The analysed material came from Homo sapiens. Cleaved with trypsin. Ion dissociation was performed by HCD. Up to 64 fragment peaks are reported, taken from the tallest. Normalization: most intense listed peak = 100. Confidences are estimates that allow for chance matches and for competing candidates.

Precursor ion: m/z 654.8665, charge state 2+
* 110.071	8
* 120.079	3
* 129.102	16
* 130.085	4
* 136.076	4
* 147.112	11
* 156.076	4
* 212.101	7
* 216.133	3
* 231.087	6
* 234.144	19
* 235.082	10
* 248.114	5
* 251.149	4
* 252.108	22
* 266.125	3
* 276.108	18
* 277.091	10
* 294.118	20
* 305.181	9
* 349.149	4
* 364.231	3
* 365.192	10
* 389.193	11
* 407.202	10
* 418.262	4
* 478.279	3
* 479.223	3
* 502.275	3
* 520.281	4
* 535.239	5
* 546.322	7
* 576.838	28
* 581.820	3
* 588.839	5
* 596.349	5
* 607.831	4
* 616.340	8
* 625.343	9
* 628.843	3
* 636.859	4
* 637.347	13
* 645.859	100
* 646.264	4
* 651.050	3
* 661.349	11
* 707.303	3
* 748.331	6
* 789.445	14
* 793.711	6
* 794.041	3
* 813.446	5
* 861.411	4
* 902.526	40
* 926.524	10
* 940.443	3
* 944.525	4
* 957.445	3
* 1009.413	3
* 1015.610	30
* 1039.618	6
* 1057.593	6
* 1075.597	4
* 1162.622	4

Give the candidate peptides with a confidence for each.
1. (ac)-NHIIKDQLASK - near certain, 99%

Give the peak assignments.
147.112 [y1 +K] | 234.144 [y2 +S] | 305.181 [y3 +A] | 418.262 [y4 +L] | 546.322 [y5 +Q] | 661.349 [y6 +D] | 789.445 [y7 +K] | 902.526 [y8 +I] | 1015.610 [y9 +I] | 576.838 [y10 2+ +H] | 294.118 [b2 +(ac)-NH] | 407.202 [b3 +I] | 520.281 [b4 +I] | 1162.622 [b10] | 129.102 [y1-H2O] | 130.085 [y1-NH3] | 216.133 [y2-H2O] | 276.108 [b2-H2O] | 277.091 [b2-NH3] | 389.193 [b3-H2O] | 502.275 [b4-H2O] | 266.125 [a2] | 645.859 [precursor-H2O 2+] | 251.149 [internal-HI] | 364.231 [internal-HII] | 110.071 [immonium H]